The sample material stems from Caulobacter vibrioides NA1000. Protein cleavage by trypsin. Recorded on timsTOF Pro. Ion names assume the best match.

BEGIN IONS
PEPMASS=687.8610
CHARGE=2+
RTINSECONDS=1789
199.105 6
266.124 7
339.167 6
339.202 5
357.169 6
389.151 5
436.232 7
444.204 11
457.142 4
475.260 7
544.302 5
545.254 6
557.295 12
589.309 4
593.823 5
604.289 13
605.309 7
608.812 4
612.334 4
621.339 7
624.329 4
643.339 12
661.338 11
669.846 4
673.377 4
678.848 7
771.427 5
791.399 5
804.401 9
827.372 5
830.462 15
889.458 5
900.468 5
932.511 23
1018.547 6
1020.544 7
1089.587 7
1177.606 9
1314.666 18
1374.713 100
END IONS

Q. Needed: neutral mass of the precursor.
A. In daltons, 1373.707, from (m/z − 1.00728) × 2.

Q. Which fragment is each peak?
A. b2 (199.105), b4-H2O (339.167), b5 (444.204), y5 (475.260), b6 (545.254), internal PSASTL (557.295), y6 (604.289), b13++ (643.339), precursor-H2O++ (678.848), b8 (771.427), y8 (830.462), b9 (900.468), y10 (1018.547), y11 (1089.587), precursor (1374.713)

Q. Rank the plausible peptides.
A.
1) TPSASTLIEGEKAA | 99%

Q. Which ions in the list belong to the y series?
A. y5, y6, y8, y10 and y11.

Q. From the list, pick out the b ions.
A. b2, b5, b6, b8, b9 and b13.

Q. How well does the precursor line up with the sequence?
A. Since the calculated m/z is 687.8592, the error works out to +2.6 ppm.

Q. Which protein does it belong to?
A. Small heat shock protein (CCNA_02341, A0A0H3CAF1), residues 139 to 152.